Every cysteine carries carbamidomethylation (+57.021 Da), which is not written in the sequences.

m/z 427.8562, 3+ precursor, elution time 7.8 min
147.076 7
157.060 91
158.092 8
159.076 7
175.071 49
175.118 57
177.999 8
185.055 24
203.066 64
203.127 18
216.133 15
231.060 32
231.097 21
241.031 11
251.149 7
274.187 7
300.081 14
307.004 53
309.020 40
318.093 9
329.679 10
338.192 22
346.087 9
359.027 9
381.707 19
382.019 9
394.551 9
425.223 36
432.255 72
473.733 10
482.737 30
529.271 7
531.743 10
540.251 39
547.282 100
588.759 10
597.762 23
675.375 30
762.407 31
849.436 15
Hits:
* SDDDSSKDGTVR - confident, 99%
Elemental formula: C48H80N16O25; Theoretical neutral mass: 1280.5481 Da; Backbone bonds with an ion: 10 of 11; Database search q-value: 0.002; Observed mass: 1280.547 Da; Peptide ends: one end was not made by the enzyme; Stretches of unproven order: G9-T10
Fragment matches: 547.282: y5, 432.255: y4, 203.066: b2, 175.118: y1, 175.071: a2, 540.251: y10^2, 425.223: y8^2, 231.060: DD internal, 762.407: y7, 675.375: y6, 482.737: y9^2, 185.055: b2-H2O, 597.762: y11^2, 338.192: y6^2, 381.707: y7^2, 216.133: SK internal, 849.436: y8, 300.081: b3-H2O, 329.679: y6-NH3^2, 588.759: y11-H2O^2, 473.733: y9-H2O^2, 346.087: DDD internal, 318.093: b3, 158.092: y1-NH3, 274.187: y2, 529.271: y5-H2O, 159.076: GT internal

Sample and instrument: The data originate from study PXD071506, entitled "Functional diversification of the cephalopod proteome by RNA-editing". The study covers Homo sapiens and Doryteuthis pealeii. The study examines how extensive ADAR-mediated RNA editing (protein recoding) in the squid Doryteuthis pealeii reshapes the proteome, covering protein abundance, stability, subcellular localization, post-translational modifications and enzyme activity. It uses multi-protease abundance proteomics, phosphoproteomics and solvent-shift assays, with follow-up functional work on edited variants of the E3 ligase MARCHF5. Proteins were cut into peptides with trypsin. Note that the data were acquired on Orbitrap Exploris 480 with HCD fragmentation.